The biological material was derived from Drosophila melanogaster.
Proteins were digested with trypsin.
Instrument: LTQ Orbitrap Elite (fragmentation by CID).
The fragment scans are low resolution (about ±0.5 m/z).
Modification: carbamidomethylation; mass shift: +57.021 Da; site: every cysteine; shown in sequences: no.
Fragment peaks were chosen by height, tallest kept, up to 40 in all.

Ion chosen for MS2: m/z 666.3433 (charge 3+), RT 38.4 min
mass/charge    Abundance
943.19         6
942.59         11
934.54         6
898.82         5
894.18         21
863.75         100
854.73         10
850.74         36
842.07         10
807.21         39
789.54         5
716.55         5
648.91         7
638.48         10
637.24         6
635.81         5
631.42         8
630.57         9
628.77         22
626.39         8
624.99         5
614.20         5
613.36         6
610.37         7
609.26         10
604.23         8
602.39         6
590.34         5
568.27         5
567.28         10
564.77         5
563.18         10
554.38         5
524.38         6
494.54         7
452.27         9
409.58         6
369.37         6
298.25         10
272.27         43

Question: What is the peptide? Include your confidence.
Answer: IPSPSRPSIQANSFQDPR (prob. 99%)

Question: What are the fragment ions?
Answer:
272.27,y2
298.25,b3
369.37,y3-H2O
624.99,b12^2
628.77,y17^3
638.48,b6
850.74,y15^2
854.73,b16-H2O^2
863.75,b16^2
894.18,y16^2
934.54,y8
942.59,y17^2

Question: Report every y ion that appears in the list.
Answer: y2, y8, y15, y16 and y17.

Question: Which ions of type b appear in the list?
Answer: b3, b6, b12 and b16.